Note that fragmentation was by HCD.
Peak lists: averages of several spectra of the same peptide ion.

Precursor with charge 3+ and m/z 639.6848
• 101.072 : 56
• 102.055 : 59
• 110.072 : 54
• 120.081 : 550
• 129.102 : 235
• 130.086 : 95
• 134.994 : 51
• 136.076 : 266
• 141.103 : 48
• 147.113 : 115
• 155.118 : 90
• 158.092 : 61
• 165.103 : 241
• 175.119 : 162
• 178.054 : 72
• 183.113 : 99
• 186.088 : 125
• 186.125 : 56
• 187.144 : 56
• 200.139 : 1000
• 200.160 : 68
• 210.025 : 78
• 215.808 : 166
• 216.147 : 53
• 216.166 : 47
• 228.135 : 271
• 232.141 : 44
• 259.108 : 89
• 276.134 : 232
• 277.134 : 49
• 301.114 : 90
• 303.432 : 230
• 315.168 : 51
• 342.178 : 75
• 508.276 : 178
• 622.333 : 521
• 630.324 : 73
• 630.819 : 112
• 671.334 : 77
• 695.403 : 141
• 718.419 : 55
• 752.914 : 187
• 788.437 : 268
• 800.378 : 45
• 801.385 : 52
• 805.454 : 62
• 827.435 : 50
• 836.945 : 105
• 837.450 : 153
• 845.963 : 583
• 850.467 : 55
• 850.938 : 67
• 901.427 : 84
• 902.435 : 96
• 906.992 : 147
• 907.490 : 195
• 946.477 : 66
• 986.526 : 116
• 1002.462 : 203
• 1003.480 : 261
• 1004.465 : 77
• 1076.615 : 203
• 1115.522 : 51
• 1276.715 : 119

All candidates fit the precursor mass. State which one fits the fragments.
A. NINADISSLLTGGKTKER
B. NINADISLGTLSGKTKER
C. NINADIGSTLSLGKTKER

NINADISLGTLSGKTKER (B).

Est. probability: 0.99
Peak labels: 200.14 is a2, 228.14 is b2, 788.44 is y15 2+, 1076.62 is y10, 752.91 is y14 2+, 175.12 is y1, 837.45 is y16-NH3 2+ 13C, 695.40 is y13 2+, 1276.72 is y12, 836.95 is y16-NH3 2+, 301.11 is internal-NAD, 342.18 is b3, 805.45 is y7, 158.09 is y1-NH3, 102.06 is immonium E, 718.42 is y6